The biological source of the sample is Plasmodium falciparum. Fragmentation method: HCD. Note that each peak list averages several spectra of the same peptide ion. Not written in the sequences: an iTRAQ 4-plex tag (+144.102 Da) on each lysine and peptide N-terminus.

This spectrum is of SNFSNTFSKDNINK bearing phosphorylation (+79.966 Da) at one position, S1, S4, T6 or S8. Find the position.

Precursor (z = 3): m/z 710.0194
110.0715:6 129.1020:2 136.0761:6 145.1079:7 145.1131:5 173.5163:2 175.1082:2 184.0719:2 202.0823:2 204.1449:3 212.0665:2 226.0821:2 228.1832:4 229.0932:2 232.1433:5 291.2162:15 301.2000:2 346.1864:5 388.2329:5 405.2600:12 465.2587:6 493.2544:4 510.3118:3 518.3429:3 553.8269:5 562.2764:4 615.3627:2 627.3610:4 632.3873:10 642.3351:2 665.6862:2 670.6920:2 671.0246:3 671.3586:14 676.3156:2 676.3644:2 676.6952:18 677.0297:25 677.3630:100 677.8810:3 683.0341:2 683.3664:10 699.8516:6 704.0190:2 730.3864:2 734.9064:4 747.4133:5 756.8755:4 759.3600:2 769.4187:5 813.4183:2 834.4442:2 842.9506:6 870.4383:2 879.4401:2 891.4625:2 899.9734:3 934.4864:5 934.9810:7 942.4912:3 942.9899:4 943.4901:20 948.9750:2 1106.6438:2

S4 is the site: SNFS(+79.97)NTFSKDNINK. S4 fits y9^2 at 677.8810 and y10^2 at 734.9064; the alternative, T6, fails to. b1 at 232.1433, b2 at 346.1864 and b3 at 493.2544 can be matched with the modification on S4, but not with it on S1. Compatible with y7^2 at 553.8269, y8^2 at 627.3610 and y10^2 at 734.9064: S4. Not compatible: S8.

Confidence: highly likely
Peak assignments: whole tag 145.1079, a1 204.1449, b1 232.1433, y1 291.2162, b2 346.1864, y2-NH3 388.2329, y2 405.2600, a3 465.2587, b3 493.2544, y6^2 510.3118, y3 518.3429, y7^2 553.8269, b4-H3PO4 562.2764, y4-NH3 615.3627, y8^2 627.3610, y4 632.3873, b9-H3PO4^2 642.3351, b5-H3PO4 676.3156, precursor-H3PO4^3 677.3630, y9^2 677.8810, b10-H3PO4^2 699.8516, precursor-H2O^3 704.0190, y5-NH3 730.3864, y10^2 734.9064, y5 747.4133, b11-H3PO4^2 756.8755, y11-H3PO4^2 769.4187, b12-H3PO4^2 813.4183, y12-H3PO4^2 842.9506, b13-H3PO4^2 870.4383, y13-H3PO4^2 899.9734, y7 1106.6438